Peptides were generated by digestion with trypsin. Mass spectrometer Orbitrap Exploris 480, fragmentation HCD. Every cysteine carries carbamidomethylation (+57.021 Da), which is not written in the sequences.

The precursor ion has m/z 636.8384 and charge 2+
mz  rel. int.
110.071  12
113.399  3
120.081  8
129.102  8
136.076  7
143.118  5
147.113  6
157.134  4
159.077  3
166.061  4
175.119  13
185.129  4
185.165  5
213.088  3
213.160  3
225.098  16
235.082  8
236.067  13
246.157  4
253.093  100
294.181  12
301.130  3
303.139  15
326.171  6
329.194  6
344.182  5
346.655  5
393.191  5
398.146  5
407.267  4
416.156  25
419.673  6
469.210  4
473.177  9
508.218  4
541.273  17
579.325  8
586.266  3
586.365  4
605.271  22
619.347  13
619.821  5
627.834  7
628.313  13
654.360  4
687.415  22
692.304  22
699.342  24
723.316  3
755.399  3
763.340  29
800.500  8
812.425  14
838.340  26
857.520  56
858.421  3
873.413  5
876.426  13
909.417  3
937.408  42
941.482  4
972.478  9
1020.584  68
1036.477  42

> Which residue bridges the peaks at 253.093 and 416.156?
The residue matching the gap of 163.063 is tyrosine (Y), residue mass 163.063.

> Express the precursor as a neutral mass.
1271.662 Da, which is the difference m/z − 1.00728 multiplied by 2.

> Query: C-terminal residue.
Residue: arginine (R).

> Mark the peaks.
* 175.119 = y1 +R
* 246.157 = y2 +A
* 586.365 = y5 +QLV
* 687.415 = y6 +T
* 800.500 = y7 +I
* 857.520 = y8 +G
* 1020.584 = y9 +Y
* 579.325 = y10++ +H
* 253.093 = b2 +DH
* 416.156 = b3 +Y
* 473.177 = b4 +G
* 586.266 = b5 +I
* 235.082 = b2-H2O
* 398.146 = b3-H2O
* 541.273 = b10-NH3++
* 225.098 = a2
* 627.834 = precursor-H2O++
* 185.165 = int(LV-CO)
* 213.160 = int(LV)
* 301.130 = int(HY)
* 110.071 = imm. H
* 136.076 = imm. Y

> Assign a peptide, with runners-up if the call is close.
DHYGITQLVAR (99%)

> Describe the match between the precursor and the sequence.
Since the calculated m/z is 636.8384, the error works out to 0.0 ppm.

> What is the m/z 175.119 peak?
The annotation at m/z 175.119 is y1, which stands for the last residue (R), charge 1+.

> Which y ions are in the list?
y1, y2, y5, y6, y7, y8, y9 and y10.

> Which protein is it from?
Aspartate--tRNA ligase (aspS, D6BAS3, Streptomyces albidoflavus), residues 43 to 53.